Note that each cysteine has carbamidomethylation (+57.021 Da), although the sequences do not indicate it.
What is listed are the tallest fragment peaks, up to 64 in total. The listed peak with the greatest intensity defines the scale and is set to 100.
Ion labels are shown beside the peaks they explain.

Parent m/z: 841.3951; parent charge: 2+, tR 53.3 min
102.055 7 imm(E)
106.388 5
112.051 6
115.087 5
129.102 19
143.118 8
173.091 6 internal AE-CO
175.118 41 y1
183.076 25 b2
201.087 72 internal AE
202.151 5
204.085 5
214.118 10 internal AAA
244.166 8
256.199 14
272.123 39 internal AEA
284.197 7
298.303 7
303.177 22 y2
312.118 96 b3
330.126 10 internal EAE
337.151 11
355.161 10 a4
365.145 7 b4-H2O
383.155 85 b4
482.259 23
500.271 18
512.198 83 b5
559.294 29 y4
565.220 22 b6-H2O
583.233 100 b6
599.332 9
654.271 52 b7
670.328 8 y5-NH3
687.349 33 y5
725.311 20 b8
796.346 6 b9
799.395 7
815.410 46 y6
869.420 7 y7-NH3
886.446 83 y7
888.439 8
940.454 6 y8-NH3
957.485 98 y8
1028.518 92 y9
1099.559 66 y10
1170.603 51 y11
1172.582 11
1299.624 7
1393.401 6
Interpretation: (-17.03)-QAEAEAAAAAQQQQQR - firm
Mods: cyclisation to pyroglutamate on the N-terminus; Monoisotopic mass: 1680.7816 Da; Mass error: -3.5 ppm; Bonds covered: 13 of 15; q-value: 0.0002; Source protein: Uncharacterized protein (D9Q98_008305, A0A9D4TGG3); Location: 346-361

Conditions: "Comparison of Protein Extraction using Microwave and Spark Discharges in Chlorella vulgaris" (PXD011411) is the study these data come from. Source organism: Chlorella vulgaris. Pellets bead-homogenised in TRIS/NaCl/TCEP buffer with CHAPS rinse; acetone precipitation, TCEP reduction, iodoacetamide alkylation, trypsin digestion, C18 stage-tip desalting; nano-LC reversed-phase C18 245 min gradient on Q Exactive, DDA Top10 HCD, label-free. Conditions of this sample: material: whole cells; treatment: spark discharge; extract: pellet; time: directly processed. Proteolytic enzyme: trypsin. The instrument was Q Exactive, and the fragmentation method was HCD.